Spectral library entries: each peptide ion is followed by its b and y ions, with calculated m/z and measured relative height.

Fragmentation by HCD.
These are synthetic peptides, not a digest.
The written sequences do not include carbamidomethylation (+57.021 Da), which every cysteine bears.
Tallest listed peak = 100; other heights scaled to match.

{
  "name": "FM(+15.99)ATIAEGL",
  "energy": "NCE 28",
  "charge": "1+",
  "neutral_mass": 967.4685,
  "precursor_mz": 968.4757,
  "peak_list": [[132.102,2,"y1"],[189.123,4,"y2"],[295.111,72,"b2"],[318.166,9,"y3"],[366.148,75,"b3"],[389.203,14,"y4"],[467.196,100,"b4"],[502.287,14,"y5"],[580.280,42,"b5"],[603.335,7,"y6"],[651.317,26,"b6"],[674.372,8,"y7"],[780.360,18,"b7"],[837.381,8,"b8"]]
}

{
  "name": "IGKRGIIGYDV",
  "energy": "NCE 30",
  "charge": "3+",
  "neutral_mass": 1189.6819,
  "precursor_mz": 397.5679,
  "peak_list": [[118.086,100,"y1"],[171.113,13,"b2"],[233.113,29,"y2"],[299.208,38,"b3"],[313.211,10,"b6++"],[369.753,24,"b7++"],[398.264,27,"b8++"],[455.309,5,"b4"],[479.795,19,"b9++"],[512.330,12,"b5"],[537.309,75,"b10++"],[539.306,1,"y10++"],[625.414,56,"b6"],[738.498,19,"b7"],[795.520,27,"b8"],[958.583,3,"b9"]]
}

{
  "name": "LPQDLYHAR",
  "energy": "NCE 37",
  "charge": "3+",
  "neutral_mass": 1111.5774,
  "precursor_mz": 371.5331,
  "peak_list": [[175.119,77,"y1"],[192.111,43,"y3++"],[211.144,2,"b2"],[246.156,84,"y2"],[273.643,17,"y4++"],[330.185,6,"y5++"],[383.215,100,"y3"],[387.698,3,"y6++"],[451.728,1,"y7++"],[454.230,11,"b4"],[546.278,67,"y4"],[659.362,50,"y5"],[774.389,34,"y6"],[902.448,17,"y7"]]
}

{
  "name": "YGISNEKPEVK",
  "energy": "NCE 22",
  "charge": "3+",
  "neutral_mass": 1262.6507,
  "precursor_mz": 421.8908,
  "peak_list": [[147.113,3,"y1"],[221.092,8,"b2"],[236.642,1,"y4++"],[246.181,11,"y2"],[300.689,1,"y5++"],[334.176,1,"b3"],[365.211,1,"y6++"],[396.698,1,"b7++"],[421.208,1,"b4"],[422.232,55,"y7++"],[465.748,22,"y8++"],[472.277,7,"y4"],[509.746,3,"b9++"],[522.290,26,"y9++"],[535.251,1,"b5"],[550.801,100,"y10++"],[559.280,1,"b10++"],[600.372,2,"y5"],[664.294,1,"b6"],[729.414,1,"y6"],[792.389,1,"b7"],[843.457,1,"y7"],[930.489,3,"y8"],[1018.484,1,"b9"]]
}